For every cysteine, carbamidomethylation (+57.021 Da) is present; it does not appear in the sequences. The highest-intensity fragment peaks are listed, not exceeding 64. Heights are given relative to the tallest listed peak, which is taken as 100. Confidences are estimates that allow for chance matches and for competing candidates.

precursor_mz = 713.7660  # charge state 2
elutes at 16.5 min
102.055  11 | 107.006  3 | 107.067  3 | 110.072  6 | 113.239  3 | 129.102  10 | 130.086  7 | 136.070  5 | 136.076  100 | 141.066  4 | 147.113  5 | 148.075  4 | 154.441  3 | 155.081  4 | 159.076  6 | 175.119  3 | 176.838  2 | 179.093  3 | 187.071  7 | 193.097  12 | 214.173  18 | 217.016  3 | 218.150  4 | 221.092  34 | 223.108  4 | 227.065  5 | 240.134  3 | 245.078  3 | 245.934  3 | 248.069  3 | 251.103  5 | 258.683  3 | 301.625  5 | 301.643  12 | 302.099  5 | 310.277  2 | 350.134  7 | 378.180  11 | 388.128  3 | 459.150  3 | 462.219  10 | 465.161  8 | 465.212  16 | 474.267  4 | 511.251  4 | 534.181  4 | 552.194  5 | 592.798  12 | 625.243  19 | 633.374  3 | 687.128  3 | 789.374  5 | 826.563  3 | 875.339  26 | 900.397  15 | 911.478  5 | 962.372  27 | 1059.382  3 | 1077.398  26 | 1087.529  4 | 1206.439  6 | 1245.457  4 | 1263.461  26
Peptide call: YGEDSYSCSCAK
ID confidence: near certain
Other contenders: none in contention
Monoisotopic mass: 1425.5177 Da
Precursor mass error: -0.2 ppm
Share of listed intensity explained: 71%
Protein's organism: Xenopus laevis
Precursor neutral mass: 1425.517 Da
Termini: one end was not made by the enzyme
Fragment ions:
102.055  11 <Imm-E> | 107.006  3 <?> | 107.067  3 <?> | 110.072  6 <?> | 113.239  3 <?> | 129.102  10 <y1-H2O> | 130.086  7 <y1-NH3> | 136.070  5 <?> | 136.076  100 <Imm-Y> | 141.066  4 <?> | 147.113  5 <y1> | 148.075  4 <?> | 154.441  3 <?> | 155.081  4 <?> | 159.076  6 <int. GE-CO> | 175.119  3 <?> | 176.838  2 <?> | 179.093  3 <?> | 187.071  7 <int. GE> | 193.097  12 <a2> | 214.173  18 <?> | 217.016  3 <?> | 218.150  4 <y2> | 221.092  34 <b2> | 223.108  4 <int. SY-CO> | 227.065  5 <int. ED-H2O> | 240.134  3 <?> | 245.078  3 <int. ED> | 245.934  3 <?> | 248.069  3 <int. SC> | 251.103  5 <int. SY> | 258.683  3 <?> | 301.625  5 <?> | 301.643  12 <?> | 302.099  5 <int. GED> | 310.277  2 <?> | 350.134  7 <b3> | 378.180  11 <y3> | 388.128  3 <?> | 459.150  3 <?> | 462.219  10 <?> | 465.161  8 <b4> | 465.212  16 <y4> | 474.267  4 <?> | 511.251  4 <?> | 534.181  4 <b5-H2O> | 552.194  5 <b5> | 592.798  12 <?> | 625.243  19 <y5> | 633.374  3 <?> | 687.128  3 <?> | 789.374  5 <?> | 826.563  3 <?> | 875.339  26 <y7> | 900.397  15 <?> | 911.478  5 <?> | 962.372  27 <y8> | 1059.382  3 <y9-H2O> | 1077.398  26 <y9> | 1087.529  4 <?> | 1206.439  6 <y10> | 1245.457  4 <y11-H2O> | 1263.461  26 <y11>

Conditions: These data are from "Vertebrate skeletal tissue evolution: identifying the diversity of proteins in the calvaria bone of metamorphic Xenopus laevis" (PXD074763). The material is from Xenopus laevis. Proteolysis was carried out with trypsin. Note that the data were acquired on Q Exactive HF-X with HCD fragmentation.